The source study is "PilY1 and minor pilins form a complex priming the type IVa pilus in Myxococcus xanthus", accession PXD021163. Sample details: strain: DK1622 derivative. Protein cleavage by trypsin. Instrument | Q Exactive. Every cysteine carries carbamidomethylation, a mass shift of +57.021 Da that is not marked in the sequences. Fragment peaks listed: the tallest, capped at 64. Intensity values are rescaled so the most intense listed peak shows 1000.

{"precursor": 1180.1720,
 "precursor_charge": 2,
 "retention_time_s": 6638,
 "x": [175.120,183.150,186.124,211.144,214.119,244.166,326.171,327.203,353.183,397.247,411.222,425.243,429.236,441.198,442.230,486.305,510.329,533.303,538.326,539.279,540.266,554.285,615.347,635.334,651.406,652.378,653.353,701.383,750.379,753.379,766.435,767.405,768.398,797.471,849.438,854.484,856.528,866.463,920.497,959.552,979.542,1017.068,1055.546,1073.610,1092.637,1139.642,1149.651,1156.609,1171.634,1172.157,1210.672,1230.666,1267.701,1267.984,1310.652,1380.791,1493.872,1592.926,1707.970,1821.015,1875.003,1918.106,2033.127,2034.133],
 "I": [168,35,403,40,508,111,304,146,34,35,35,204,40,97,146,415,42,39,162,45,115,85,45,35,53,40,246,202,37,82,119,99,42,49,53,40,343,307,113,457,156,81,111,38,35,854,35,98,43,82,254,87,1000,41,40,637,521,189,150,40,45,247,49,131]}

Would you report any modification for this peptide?
No modifications to list.

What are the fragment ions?
175.120 y1 +R, 486.305 y4 +PTL, 615.347 y5 +E, 856.528 y7 +KL, 1139.642 y10 +PAD, 1210.672 y11 +A, 1267.701 y12 +G, 1380.791 y13 +L, 1493.872 y14 +I, 1592.926 y15 +V, 1707.970 y16 +D, 854.484 y16++, 1918.106 y18 +PL, 959.552 y18++, 2033.127 y19 +D, 1017.068 y19++, 1073.610 y20++ +I, 214.119 b2 +NV, 327.203 b3 +I, 442.230 b4 +D, 539.279 b5 +P, 767.405 b7 +LD, 866.463 b8 +V, 979.542 b9 +I, 1092.637 b10 +L, 1149.651 b11 +G, 635.334 b6-NH3, 849.438 b8-NH3, 186.124 a2, 183.150 PL-CO internal, 211.144 PL internal, 326.171 IDP internal, 425.243 VIDP internal, 441.198 DPLD internal, 538.326 PLDVI internal, 651.406 PLDVIL internal

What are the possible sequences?
  NVIDPLDVILGAPADKLEPTLR - 0.99

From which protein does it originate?
Valine--tRNA ligase (valS, Q1D3Z2), residues 562 to 583.

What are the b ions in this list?
b2, b3, b4, b5, b7, b8, b9, b10 and b11.

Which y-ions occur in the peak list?
y1, y4, y5, y7, y10, y11, y12, y13, y14, y15, y16, y18, y19 and y20.